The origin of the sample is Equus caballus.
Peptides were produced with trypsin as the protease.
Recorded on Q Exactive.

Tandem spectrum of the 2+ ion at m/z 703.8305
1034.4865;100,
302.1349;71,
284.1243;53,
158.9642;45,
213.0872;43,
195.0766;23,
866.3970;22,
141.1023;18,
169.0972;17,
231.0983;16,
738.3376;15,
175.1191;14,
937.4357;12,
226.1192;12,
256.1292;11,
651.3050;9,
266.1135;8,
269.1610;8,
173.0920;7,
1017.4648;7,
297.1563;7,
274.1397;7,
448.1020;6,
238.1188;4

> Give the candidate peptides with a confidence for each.
[Acetyl]-STAAPAGASSASGSSR (secure)

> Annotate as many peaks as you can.
y1 = 175.1191, y7 = 651.3050, y8 = 738.3376, y10 = 866.3970, y11 = 937.4357, y12 = 1034.4865, b2 = 231.0983, b3 = 302.1349, y12-NH3 = 1017.4648, b2-H2O = 213.0872, b3-H2O = 284.1243, a3 = 274.1397, AP-CO internal = 141.1023, AP internal = 169.0972, TA internal = 173.0920, PAG internal = 226.1192, APAG internal = 297.1563